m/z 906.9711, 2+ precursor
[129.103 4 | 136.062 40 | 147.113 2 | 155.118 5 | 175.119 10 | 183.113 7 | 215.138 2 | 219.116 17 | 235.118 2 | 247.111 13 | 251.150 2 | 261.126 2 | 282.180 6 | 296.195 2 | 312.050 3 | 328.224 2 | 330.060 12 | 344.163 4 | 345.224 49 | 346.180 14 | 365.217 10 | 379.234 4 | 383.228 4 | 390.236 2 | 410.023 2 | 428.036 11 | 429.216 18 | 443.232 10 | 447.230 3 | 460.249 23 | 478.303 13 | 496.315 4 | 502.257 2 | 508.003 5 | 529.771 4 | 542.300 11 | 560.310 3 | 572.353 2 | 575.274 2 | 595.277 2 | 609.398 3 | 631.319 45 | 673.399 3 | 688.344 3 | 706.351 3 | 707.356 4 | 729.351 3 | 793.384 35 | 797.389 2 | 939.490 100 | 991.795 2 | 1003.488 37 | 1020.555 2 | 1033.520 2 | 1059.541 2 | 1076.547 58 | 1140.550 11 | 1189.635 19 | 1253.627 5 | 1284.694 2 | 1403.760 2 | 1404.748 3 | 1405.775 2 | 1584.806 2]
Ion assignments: 175.119: y1 +R; 345.224: y3 +GL; 460.249: y4 +D; 575.274: y5 +D; 1003.488: y9; 1140.550: y10 +H; 1253.627: y11 +I; 247.111: b2 +M[Oxidation]V; 346.180: b3 +V; 447.230: b4 +T; 560.310: b5 +L; 673.399: b6 +I; 729.351: y7-CH4SO; 939.490: y9-CH4SO; 1076.547: y10-CH4SO; 1189.635: y11-CH4SO; 1403.760: y13-CH4SO; 183.113: b2-CH4SO; 282.180: b3-CH4SO; 383.228: b4-CH4SO; 429.216: b4-H2O; 496.315: b5-CH4SO; 542.300: b5-H2O; 609.398: b6-CH4SO; 219.116: a2; 328.224: internal TLI
Possible identities:
1. M[Oxidation]VVTLIHPIAM[Oxidation]DDGLR (confidence 99%)
Elemental formula: C78H133N21O24S2
Error: +0.1 ppm
Share of listed intensity explained: 63%
Bond coverage: 10 of 15
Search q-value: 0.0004
Neutral mass: 1811.928 Da

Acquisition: The protease here was trypsin.